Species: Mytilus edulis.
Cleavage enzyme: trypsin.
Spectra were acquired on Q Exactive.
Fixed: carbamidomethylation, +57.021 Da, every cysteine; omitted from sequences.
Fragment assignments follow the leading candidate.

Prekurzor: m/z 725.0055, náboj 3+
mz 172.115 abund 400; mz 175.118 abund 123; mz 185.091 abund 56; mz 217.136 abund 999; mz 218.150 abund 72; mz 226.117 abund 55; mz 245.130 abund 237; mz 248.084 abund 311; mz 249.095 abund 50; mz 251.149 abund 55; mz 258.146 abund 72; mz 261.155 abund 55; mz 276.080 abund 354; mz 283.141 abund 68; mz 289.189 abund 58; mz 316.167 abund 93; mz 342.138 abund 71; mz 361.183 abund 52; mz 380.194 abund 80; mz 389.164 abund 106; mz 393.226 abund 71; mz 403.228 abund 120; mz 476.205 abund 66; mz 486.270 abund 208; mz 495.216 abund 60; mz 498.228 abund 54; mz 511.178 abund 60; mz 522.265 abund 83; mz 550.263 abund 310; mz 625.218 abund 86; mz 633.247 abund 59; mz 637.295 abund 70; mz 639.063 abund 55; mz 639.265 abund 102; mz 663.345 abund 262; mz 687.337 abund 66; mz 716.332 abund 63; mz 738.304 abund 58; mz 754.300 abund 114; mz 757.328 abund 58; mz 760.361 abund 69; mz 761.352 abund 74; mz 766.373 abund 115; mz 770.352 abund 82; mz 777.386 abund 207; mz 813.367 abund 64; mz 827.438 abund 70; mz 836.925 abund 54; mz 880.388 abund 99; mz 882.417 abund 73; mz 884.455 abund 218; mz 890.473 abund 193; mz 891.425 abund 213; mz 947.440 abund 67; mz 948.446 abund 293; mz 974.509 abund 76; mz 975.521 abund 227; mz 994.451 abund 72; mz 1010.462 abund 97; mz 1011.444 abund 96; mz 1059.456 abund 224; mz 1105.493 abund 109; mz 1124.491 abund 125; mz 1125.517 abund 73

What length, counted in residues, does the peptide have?
The peptide has 20 residues.

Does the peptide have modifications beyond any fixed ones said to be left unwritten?
Yes; oxidation on M16.

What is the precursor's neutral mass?
Neutral mass = 3 × (m/z − 1.00728) = 2171.995 Da.

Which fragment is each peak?
y2 at 218.150, y3 at 289.189, y4 at 403.228, y5 at 550.263, y6 at 663.345, y7 at 777.386, y8 at 891.425, y9 at 948.446, b2 at 245.130, b3 at 316.167, b7 at 766.373, b9 at 1010.462, b10 at 1124.491, y7-17 at 760.361, y9-64 at 884.455, a2 at 217.136, LHED internal at 495.216, HEDE internal at 511.178

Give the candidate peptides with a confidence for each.
MLAALHEDENTGNNLM[Oxidation]NAAK [high, 99%]

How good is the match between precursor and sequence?
Error +0.3 ppm vs. calculated m/z 725.0053.

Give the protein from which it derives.
TLN (MEDL_3174, A0A8S3Q0V7), residues 552 to 571.

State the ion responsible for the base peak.
You are looking at a2 at m/z 217.136, which corresponds to the first 2 residues (ML), charge 1+, minus CO.